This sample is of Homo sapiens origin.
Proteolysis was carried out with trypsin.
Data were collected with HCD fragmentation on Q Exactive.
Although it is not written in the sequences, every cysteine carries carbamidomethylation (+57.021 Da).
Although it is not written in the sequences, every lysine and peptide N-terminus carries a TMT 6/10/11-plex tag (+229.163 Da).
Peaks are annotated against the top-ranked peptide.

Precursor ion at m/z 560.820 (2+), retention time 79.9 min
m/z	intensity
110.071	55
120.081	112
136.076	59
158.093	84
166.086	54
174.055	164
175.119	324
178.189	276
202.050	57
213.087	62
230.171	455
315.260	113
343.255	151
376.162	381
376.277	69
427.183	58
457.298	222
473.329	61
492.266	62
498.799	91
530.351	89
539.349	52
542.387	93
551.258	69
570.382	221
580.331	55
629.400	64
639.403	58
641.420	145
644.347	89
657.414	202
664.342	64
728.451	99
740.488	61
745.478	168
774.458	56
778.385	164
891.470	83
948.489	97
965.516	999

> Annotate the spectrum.
mz,ion
175.119,y1 +R
551.258,y4 +SAW(+31.99)
664.342,y5 +L
778.385,y6 +N
343.255,b1 +L
457.298,b2 +N
570.382,b3 +L
657.414,b4 +S
728.451,b5 +A
158.093,y1-NH3
376.162,y2-NH3
639.403,b4-H2O
315.260,a1
542.387,a3
230.171,tag ion

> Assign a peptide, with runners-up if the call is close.
LNLSAW(+31.99)R (prob. 90%)

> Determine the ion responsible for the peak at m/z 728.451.
m/z 728.451 represents b5, namely the first 5 residues (LNLSA), charge 1+.

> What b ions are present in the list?
b1, b2, b3, b4 and b5.